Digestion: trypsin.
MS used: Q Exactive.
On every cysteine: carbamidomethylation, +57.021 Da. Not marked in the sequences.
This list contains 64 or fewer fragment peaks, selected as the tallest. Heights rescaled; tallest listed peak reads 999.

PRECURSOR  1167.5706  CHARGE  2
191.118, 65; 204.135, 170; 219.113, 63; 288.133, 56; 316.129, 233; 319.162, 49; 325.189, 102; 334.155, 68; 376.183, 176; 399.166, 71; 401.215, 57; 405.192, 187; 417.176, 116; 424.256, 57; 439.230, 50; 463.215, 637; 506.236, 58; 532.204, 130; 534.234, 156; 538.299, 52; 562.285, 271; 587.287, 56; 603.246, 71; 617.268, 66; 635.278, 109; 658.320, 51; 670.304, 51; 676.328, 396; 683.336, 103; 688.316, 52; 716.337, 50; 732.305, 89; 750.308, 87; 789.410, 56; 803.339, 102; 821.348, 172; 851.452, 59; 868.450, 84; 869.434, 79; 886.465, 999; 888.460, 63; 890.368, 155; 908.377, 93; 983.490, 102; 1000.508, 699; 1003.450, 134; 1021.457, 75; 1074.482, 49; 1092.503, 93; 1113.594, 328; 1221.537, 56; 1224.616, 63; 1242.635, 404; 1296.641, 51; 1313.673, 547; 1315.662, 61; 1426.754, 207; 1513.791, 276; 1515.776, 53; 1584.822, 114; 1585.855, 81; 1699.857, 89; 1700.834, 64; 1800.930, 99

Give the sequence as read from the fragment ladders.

Precursor record: m/z 1167.5706 | charge 2+ | neutral mass 2333.127 Da.

Start at 19.018 (water plus a proton) and follow the y series from the C-terminus:
y2 204.135: +185.117 = a gap (could be G + K, in either order)
y3 319.162: +115.027 = D
y4 376.183: +57.021 = G
y5 463.215: +87.032 = S
y6 562.285: +99.070 = V
y7 676.328: +114.043 = N
y8 789.410: +113.082 = L/I
y9 886.465: +97.055 = P
y10 1000.508: +114.043 = N
y11 1113.594: +113.086 = L/I
y12 1242.635: +129.041 = E
y13 1313.673: +71.038 = A
y14 1426.754: +113.081 = L/I
y15 1513.791: +87.037 = S
y16 1584.822: +71.031 = A
y17 1699.857: +115.035 = D
Final y -> MH+: 634.28 = unidentified residues

b ions in order from the N-terminus, measured from a proton (1.007):
b2 219.113: +218.106 = a gap (could be A + F, in either order)
b3 405.192: +186.079 = W
b4 534.234: +129.042 = E
b5 635.278: +101.044 = T
b6 750.308: +115.030 = D
b7 821.348: +71.040 = A
b8 908.377: +87.029 = S
b9 1021.457: +113.080 = L/I
b10 1092.503: +71.046 = A
b11 1221.537: +129.034 = E

Reading, N- to C-terminus: <218.106>WETDASLAELNPLNVSGD<185.117> (unresolved stretches are given as masses). L is written for L/I.

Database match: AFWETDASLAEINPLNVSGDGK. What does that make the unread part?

218.106 Da is AF, whose residues add up to 218.106.
185.117 Da is GK, whose residues add up to 185.116.
The peptide's calculated mass is 2333.118 Da.

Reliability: secure
Fragment ions:
m/z 204.135: y2 +GK
m/z 319.162: y3 +D
m/z 376.183: y4 +G
m/z 463.215: y5 +S
m/z 562.285: y6 +V
m/z 676.328: y7 +N
m/z 789.410: y8 +L
m/z 886.465: y9 +P
m/z 1000.508: y10 +N
m/z 1113.594: y11 +I
m/z 1242.635: y12 +E
m/z 1313.673: y13 +A
m/z 1426.754: y14 +L
m/z 1513.791: y15 +S
m/z 1584.822: y16 +A
m/z 1699.857: y17 +D
m/z 219.113: b2 +AF
m/z 405.192: b3 +W
m/z 534.234: b4 +E
m/z 635.278: b5 +T
m/z 750.308: b6 +D
m/z 821.348: b7 +A
m/z 908.377: b8 +S
m/z 1021.457: b9 +L
m/z 1092.503: b10 +A
m/z 1221.537: b11 +E
m/z 658.320: y7-H2O
m/z 868.450: y9-H2O
m/z 869.434: y9-NH3
m/z 983.490: y10-NH3
m/z 1224.616: y12-H2O
m/z 1296.641: y13-NH3
m/z 617.268: b5-H2O
m/z 732.305: b6-H2O
m/z 803.339: b7-H2O
m/z 890.368: b8-H2O
m/z 1003.450: b9-H2O
m/z 1074.482: b10-H2O
m/z 191.118: a2
m/z 288.133: internal WE-CO
m/z 316.129: internal WE
m/z 325.189: internal INP
m/z 334.155: internal FW
m/z 399.166: internal WET-H2O
m/z 417.176: internal WET
m/z 424.256: internal PLNV
m/z 439.230: internal NPLN
m/z 532.204: internal WETD